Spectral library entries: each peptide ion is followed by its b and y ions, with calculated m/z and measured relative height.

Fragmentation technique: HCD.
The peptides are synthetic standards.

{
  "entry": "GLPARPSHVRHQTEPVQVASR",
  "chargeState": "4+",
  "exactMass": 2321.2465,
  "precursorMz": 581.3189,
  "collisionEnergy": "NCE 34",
  "Mz": [171.1128, 175.1190, 262.1510, 333.1881, 378.7218, 408.7274, 432.2565, 479.9323, 522.9465, 555.2974, 560.3151, 588.3202, 604.8416, 659.3835, 685.7034, 704.3762, 718.0543, 719.3947, 756.4363, 783.9160, 881.9766, 914.4822, 946.0059],
  "intensity": [73, 58, 27, 135, 87, 13, 223, 30, 79, 132, 368, 16, 18, 49, 51, 18, 1000, 28, 162, 296, 80, 26, 34],
  "annotation": ["b2", "y1", "y2", "y3", "y7^2+", "b8^2+", "y4", "b13^3+", "b14^3+", "b15^3+", "y5", "b16^3+", "b11^2+", "y6", "y18^3+", "y12^2+", "y19^3+", "b13^2+", "y7", "b14^2+", "b16^2+", "y16^2+", "b17^2+"]
}

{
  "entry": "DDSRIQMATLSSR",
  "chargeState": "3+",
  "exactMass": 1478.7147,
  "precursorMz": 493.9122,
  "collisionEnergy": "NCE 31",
  "Mz": [175.1190, 231.0612, 262.1510, 349.1830, 358.1721, 462.2671, 474.1943, 563.3148, 587.2784, 625.3377, 634.3519, 715.3369, 765.3923, 846.3774, 917.4146, 1018.4622],
  "intensity": [132, 177, 53, 661, 175, 485, 199, 1000, 227, 480, 494, 566, 228, 282, 134, 41],
  "annotation": ["y1", "b2", "y2", "y3", "b6^2+", "y4", "b4", "y5", "b5", "y11^2+", "y6", "b6", "y7", "b7", "b8", "b9"]
}

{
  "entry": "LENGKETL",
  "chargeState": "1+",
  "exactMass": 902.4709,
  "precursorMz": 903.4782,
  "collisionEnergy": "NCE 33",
  "Mz": [243.1339, 357.1768, 414.1983, 490.2871, 542.2933, 547.3086, 661.3515, 671.3359, 772.3835, 790.3941],
  "intensity": [326, 226, 235, 225, 336, 242, 277, 1000, 442, 111],
  "annotation": ["b2", "b3", "b4", "y4", "b5", "y5", "y6", "b6", "b7", "y7"]
}

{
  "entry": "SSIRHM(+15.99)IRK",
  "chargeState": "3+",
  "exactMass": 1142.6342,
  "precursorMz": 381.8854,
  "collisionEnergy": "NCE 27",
  "Mz": [147.1128, 175.0713, 222.6319, 282.1703, 291.1613, 303.2139, 350.6998, 416.2980, 428.7503, 444.2565, 485.2924, 528.8084, 563.3334, 581.3154, 700.3923],
  "intensity": [156, 173, 40, 52, 166, 31, 63, 125, 329, 84, 992, 1000, 126, 120, 66],
  "annotation": ["y1", "b2", "b4^2+", "y4^2+", "b5^2+", "y2", "y5^2+", "y3", "y6^2+", "b4", "y7^2+", "y8^2+", "y4", "b5", "y5"]
}

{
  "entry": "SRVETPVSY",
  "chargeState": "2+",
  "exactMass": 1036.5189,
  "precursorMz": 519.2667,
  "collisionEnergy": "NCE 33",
  "Mz": [182.0812, 244.1404, 269.1132, 287.1532, 335.6796, 343.2088, 385.2138, 428.7298, 465.2344, 472.2514, 573.2991, 670.3519, 769.4203, 856.4523],
  "intensity": [1000, 28, 906, 37, 184, 14, 18, 60, 56, 179, 764, 44, 952, 309],
  "annotation": ["y1", "b2", "y2", "b5^2+", "b6^2+", "b3", "b7^2+", "b8^2+", "y4", "b4", "b5", "b6", "b7", "b8"]
}

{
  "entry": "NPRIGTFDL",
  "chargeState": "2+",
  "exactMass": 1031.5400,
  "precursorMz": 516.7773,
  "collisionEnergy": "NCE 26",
  "Mz": [132.1019, 247.1288, 320.1823, 368.2041, 393.7165, 451.2299, 459.7558, 481.2881, 495.2449, 538.3096, 552.2664, 639.3573, 665.3505, 786.4257, 821.4516, 901.4526, 918.5043],
  "intensity": [513, 778, 31, 182, 33, 526, 213, 191, 25, 160, 30, 397, 72, 735, 88, 1000, 80],
  "annotation": ["y1", "y2", "b6^2+", "b3", "b7^2+", "b8^2+", "y8^2+", "b4", "y4", "b5", "y5", "b6", "y6", "b7", "y7", "b8", "y8"]
}

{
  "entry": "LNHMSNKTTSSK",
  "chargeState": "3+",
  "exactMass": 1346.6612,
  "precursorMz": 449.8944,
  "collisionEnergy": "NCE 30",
  "Mz": [147.1128, 228.1343, 234.1448, 321.1768, 365.1932, 422.2245, 492.2449, 496.2337, 523.2722, 560.7744, 583.2657, 617.7959, 852.4421, 983.4826],
  "intensity": [981, 132, 190, 307, 188, 784, 335, 144, 752, 1000, 185, 434, 448, 113],
  "annotation": ["y1", "b2", "y2", "y3", "b3", "y4", "y9^2+", "b4", "y5", "y10^2+", "b5", "y11^2+", "y8", "y9"]
}

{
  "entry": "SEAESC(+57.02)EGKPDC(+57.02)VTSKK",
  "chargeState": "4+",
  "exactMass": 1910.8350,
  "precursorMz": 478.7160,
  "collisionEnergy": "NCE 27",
  "Mz": [147.1128, 217.0819, 275.2078, 288.1190, 361.6969, 362.2398, 463.2875, 467.7368, 470.2235, 499.2342, 542.2484, 560.2950, 562.3559, 565.9274, 624.8163, 704.8316, 722.3865, 748.3476, 812.8689, 934.4662],
  "intensity": [61, 613, 26, 142, 21, 36, 217, 157, 78, 349, 76, 271, 36, 506, 318, 224, 32, 1000, 103, 114],
  "annotation": ["y1", "b2", "y2", "b3", "y6^2+", "y3", "y4", "y8^2+", "y12^3+", "y13^3+", "y14^3+", "y10^2+", "y5", "y15^3+", "y11^2+", "y12^2+", "y6", "y13^2+", "y14^2+", "y8"]
}

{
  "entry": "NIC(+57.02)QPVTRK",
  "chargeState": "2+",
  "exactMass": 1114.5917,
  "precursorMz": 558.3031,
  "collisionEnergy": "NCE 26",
  "Mz": [147.1128, 228.1343, 303.2139, 388.1649, 404.2616, 444.7396, 485.2504, 501.2817, 503.3300, 516.2235, 600.3828, 728.4413, 888.4720, 969.4935],
  "intensity": [73, 316, 24, 217, 65, 576, 24, 166, 24, 87, 876, 409, 1000, 20],
  "annotation": ["y1", "b2", "y2", "b3", "y3", "y7^2+", "b8^2+", "y8^2+", "y4", "b4", "y5", "y6", "y7", "b8"]
}

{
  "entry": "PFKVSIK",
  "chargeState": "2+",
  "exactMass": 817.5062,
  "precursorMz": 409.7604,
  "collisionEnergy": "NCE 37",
  "Mz": [147.1128, 236.6496, 245.1284, 260.1969, 280.1656, 287.6998, 347.2289, 361.2340, 373.2234, 446.2973, 472.2918, 559.3239, 574.3923, 672.4079, 721.4607],
  "intensity": [1000, 3, 276, 260, 42, 5, 896, 20, 159, 549, 118, 78, 379, 9, 299],
  "annotation": ["y1", "b4^2+", "b2", "y2", "b5^2+", "y5^2+", "y3", "y6^2+", "b3", "y4", "b4", "b5", "y5", "b6", "y6"]
}

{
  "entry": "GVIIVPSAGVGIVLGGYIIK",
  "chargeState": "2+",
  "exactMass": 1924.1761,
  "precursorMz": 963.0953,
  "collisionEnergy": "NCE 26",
  "Mz": [147.1128, 157.0972, 260.1969, 270.1812, 373.2809, 383.2653, 482.3337, 536.3442, 579.3865, 593.3657, 650.3872, 722.4321, 737.4556, 763.4713, 771.9663, 794.4771, 828.5084, 862.5397, 885.0504, 893.5455, 950.5670, 975.6237, 1032.6451, 1063.6510, 1131.7136, 1162.7194, 1188.7351, 1259.7722, 1275.8035, 1346.8042, 1443.8569, 1542.9254, 1656.0094],
  "intensity": [14, 6, 12, 296, 10, 606, 387, 4, 13, 15, 51, 391, 38, 36, 110, 25, 4, 44, 5, 26, 11, 15, 99, 13, 14, 4, 103, 24, 8, 28, 1000, 85, 14],
  "annotation": ["y1", "b2", "y2", "b3", "y3", "b4", "b5", "y4", "b6", "y5", "y6", "y15^2+", "b8", "y7", "y16^2+", "b9", "y17^2+", "y8", "y18^2+", "b10", "b11", "y9", "y10", "b12", "y11", "b13", "y12", "y13", "b14", "y14", "y15", "y16", "y17"]
}

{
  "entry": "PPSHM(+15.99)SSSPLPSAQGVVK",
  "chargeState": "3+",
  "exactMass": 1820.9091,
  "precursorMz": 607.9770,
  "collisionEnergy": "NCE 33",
  "Mz": [147.1128, 246.1812, 283.6232, 327.1392, 370.6552, 393.2294, 402.2711, 414.1713, 419.2037, 462.6976, 519.2397, 530.3297, 566.2391, 567.7661, 601.3668, 653.2712, 688.3988, 740.3032, 785.4516, 827.3352, 898.5356, 995.5884, 1037.4720],
  "intensity": [52, 39, 38, 73, 43, 388, 65, 76, 43, 60, 24, 44, 23, 7, 108, 38, 232, 29, 1000, 300, 28, 46, 117],
  "annotation": ["y1", "y2", "b5^2+", "b6^2+", "b7^2+", "y8^2+", "y4", "b8^2+", "b4", "b9^2+", "b10^2+", "y5", "b5", "b11^2+", "y6", "b6", "y7", "b7", "y8", "b8", "y9", "y10", "b10"]
}